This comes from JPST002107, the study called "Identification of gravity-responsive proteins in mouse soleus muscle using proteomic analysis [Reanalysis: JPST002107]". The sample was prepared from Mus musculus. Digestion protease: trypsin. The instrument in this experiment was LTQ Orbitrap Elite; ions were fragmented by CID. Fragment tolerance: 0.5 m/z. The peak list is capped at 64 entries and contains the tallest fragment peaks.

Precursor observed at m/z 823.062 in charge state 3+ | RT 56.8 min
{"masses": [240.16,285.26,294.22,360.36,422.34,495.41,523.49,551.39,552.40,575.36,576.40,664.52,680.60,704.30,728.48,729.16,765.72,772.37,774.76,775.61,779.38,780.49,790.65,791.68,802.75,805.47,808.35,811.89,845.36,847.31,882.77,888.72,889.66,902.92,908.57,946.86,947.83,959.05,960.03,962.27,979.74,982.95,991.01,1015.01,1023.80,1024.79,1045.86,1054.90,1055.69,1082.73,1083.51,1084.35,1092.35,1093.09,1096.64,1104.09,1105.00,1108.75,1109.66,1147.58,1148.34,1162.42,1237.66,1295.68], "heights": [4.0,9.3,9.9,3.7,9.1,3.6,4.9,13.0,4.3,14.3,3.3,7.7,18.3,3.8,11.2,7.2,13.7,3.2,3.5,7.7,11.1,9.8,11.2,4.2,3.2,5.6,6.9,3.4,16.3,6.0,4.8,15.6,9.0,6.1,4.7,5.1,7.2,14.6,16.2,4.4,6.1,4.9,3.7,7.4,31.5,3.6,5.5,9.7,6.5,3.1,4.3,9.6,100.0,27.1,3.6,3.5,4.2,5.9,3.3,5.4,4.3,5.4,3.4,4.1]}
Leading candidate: (cam)-VQHELDEAEERADIAESQVNK
Certainty: 0.70
Neutral mass: 2466.164 Da
Marked peaks: {"b2+": 285.26, "y3+": 360.36, "b3+": 422.34, "b4+": 551.39, "b4+ iso1": 552.40, "y5+": 575.36, "y5+ iso1": 576.40, "b5+": 664.52, "y12++": 680.60, "y19+++": 728.48, "y7+": 775.61, "b6+": 779.38, "b13++": 790.65, "y15++": 845.36, "b14++": 847.31, "b15++": 882.77, "y8+": 888.72, "y8+ iso1": 889.66, "b7+": 908.57, "y17++": 959.05, "b8+": 979.74, "y18++": 1023.80, "b18++": 1054.90, "y19++": 1092.35, "b19++": 1104.09, "b9+": 1108.75, "b9+ iso1": 1109.66, "b10+": 1237.66}